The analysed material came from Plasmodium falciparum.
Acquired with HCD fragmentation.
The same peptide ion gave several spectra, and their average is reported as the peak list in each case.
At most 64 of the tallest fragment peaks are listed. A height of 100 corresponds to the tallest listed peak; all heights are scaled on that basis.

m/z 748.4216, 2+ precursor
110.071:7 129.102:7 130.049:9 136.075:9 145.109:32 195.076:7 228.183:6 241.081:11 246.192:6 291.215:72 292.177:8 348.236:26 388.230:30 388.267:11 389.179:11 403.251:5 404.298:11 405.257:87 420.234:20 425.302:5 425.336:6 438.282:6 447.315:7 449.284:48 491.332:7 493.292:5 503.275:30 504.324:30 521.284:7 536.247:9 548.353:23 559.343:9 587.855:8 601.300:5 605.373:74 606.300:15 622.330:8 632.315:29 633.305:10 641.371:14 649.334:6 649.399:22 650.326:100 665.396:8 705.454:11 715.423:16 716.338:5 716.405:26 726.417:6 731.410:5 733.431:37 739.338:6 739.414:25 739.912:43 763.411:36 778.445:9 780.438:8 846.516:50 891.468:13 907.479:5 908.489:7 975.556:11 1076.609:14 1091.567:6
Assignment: [+144.1021]-FQTEIQTVNK[+144.1021], 0.99
Mods: an iTRAQ 4-plex tag on the N-terminus and an iTRAQ 4-plex tag on K10 | Elemental formula: C61[13C]6H110N16[15N]2O20 | Backbone bonds with an ion: 9 of 9 | Order not shown by the fragments: none
Ions assigned: 291.215 = y1 | 405.257 = y2 | 504.324 = y3 | 605.373 = y4 | 733.431 = y5 | 846.516 = y6 | 975.556 = y7 | 1076.609 = y8 | 292.177 = b1 | 420.234 = b2 | 521.284 = b3 | 650.326 = b4 | 763.411 = b5 | 891.468 = b6 | 388.230 = y2-NH3 | 715.423 = y5-H2O | 716.405 = y5-NH3 | 503.275 = b3-H2O | 632.315 = b4-H2O | 633.305 = b4-NH3 | 493.292 = a3 | 622.330 = a4 | 739.414 = p-H2O^2+ | 739.912 = p-NH3^2+ | 145.109 = whole tag